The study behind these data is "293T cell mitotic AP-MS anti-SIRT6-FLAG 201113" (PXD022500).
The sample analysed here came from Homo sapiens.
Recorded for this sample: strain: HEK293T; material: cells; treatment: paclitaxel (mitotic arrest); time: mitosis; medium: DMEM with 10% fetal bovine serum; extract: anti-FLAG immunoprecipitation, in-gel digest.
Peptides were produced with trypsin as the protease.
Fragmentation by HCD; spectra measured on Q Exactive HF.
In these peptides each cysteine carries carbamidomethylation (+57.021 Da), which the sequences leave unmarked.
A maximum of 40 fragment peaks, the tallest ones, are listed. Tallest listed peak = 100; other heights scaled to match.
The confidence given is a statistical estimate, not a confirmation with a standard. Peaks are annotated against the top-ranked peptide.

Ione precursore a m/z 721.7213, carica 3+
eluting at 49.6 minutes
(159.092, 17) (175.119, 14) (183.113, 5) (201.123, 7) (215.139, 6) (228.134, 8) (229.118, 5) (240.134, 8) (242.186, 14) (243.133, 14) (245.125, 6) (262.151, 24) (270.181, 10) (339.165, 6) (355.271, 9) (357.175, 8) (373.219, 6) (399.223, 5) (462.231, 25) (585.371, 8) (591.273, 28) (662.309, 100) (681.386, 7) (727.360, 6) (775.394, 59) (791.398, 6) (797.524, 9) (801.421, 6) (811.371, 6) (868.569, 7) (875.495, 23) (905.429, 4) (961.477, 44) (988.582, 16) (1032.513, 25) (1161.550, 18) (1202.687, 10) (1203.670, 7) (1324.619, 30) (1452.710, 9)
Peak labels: immonium W (159.092), y1 (175.119), internal EV-CO (201.123), internal LE-CO (215.139), internal VQ (228.134), internal EV (229.118), b2 (242.186), internal LE (243.133), y2-NH3 (245.125), y2 (262.151), internal EVQ-H2O (339.165), b3 (355.271), internal EVQ (357.175), y4 (462.231), y5 (591.273), y6 (662.309), y7 (775.394), y8 (961.477), y9 (1032.513), y10 (1161.550), b10 (1202.687), y11 (1324.619), y12 (1452.710)
Candidate sequences:
#1 LKLEVQKYEAWLAEAESR (prob. 0.99)
Elemental formula: C98H155N25O30
Monoisotopic mass: 2162.1372 Da
Precursor mass error: +2.3 ppm
Share of listed intensity explained: 78%
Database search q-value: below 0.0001
Measured neutral mass: 2162.142 Da
Stretches of unproven order: L1-K2, E4-Q6, A15-E16